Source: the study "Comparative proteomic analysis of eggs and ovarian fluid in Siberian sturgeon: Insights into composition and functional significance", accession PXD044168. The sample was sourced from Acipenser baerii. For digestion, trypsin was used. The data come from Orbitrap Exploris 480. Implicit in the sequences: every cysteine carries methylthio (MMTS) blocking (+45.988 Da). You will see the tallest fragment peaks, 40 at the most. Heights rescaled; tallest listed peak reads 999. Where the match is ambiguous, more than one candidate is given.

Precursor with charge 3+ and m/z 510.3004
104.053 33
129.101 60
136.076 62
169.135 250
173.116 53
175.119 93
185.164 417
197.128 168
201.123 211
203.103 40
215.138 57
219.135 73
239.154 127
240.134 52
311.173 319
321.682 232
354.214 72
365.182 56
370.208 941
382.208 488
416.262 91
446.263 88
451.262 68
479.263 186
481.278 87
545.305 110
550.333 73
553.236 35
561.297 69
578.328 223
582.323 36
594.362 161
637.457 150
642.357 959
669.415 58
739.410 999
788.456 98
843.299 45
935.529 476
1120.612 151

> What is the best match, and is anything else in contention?
VIPVNAPVPPELQR, probability 98%

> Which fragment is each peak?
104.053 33 ?
129.101 60 ?
136.076 62 ?
169.135 250 int PV-CO
173.116 53 ?
175.119 93 y_1
185.164 417 a_2
197.128 168 int PV
201.123 211 ?
203.103 40 ?
215.138 57 ?
219.135 73 ?
239.154 127 ?
240.134 52 ?
311.173 319 int PVN
321.682 232 y_5²⁺
354.214 72 ?
365.182 56 ?
370.208 941 y_6²⁺
382.208 488 int PVNA
416.262 91 y_3
446.263 88 ?
451.262 68 ?
479.263 186 int PVNAP
481.278 87 ?
545.305 110 y_4
550.333 73 ?
553.236 35 ?
561.297 69 ?
578.328 223 int PVNAPV
582.323 36 ?
594.362 161 b_6
637.457 150 ?
642.357 959 y_5
669.415 58 ?
739.410 999 y_6
788.456 98 ?
843.299 45 ?
935.529 476 y_8
1120.612 151 y_10

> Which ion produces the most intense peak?
m/z 739.410: y_6, the last 6 residues (PPELQR), charge 1+.

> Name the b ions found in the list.
b6.

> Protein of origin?
Zona pellucida sperm-binding protein 3 (AOXY_G1256, A0AAD8LVY5, Acipenser oxyrinchus), residues 243 to 256.